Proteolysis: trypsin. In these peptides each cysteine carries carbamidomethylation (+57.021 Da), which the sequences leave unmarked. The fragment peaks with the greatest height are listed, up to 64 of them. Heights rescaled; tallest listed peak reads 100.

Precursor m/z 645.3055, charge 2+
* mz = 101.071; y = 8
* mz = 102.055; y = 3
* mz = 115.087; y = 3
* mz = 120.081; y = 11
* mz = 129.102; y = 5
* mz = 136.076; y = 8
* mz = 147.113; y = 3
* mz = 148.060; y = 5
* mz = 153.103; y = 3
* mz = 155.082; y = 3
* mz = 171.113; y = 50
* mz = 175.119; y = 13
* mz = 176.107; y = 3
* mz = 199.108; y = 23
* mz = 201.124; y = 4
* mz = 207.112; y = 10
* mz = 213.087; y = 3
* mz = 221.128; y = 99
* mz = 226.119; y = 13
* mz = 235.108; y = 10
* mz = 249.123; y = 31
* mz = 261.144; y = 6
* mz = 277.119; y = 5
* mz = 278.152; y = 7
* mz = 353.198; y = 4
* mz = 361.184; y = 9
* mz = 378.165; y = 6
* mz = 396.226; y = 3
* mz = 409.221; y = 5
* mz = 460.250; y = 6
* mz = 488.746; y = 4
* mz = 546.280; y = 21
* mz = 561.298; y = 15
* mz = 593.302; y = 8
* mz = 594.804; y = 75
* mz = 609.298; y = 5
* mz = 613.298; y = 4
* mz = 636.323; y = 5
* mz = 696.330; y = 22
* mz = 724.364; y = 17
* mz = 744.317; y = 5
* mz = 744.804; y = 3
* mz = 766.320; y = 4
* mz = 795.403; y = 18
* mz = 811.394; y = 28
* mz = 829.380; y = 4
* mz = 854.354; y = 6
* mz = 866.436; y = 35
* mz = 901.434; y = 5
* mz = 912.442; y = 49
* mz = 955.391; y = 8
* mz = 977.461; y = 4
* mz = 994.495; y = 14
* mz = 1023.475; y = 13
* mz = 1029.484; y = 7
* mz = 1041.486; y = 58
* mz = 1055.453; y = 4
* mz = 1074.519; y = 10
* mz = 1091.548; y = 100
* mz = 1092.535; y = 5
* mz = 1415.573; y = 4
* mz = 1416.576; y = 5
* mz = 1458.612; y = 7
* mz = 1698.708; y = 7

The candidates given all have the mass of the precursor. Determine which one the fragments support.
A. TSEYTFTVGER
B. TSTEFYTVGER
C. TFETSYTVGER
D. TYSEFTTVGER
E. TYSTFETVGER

Answer: C

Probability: 99%
Peak assignments:
m/z 221.13: a2
m/z 1041.49: y9
m/z 912.44: y8
m/z 249.12: b2
m/z 811.39: y7
m/z 724.36: y6
m/z 561.30: y5
m/z 175.12: y1
m/z 1023.48: y9-H2O
m/z 120.08: immonium F
m/z 361.18: y3
m/z 136.08: immonium Y
m/z 378.17: b3
m/z 460.25: y4
m/z 102.06: immonium E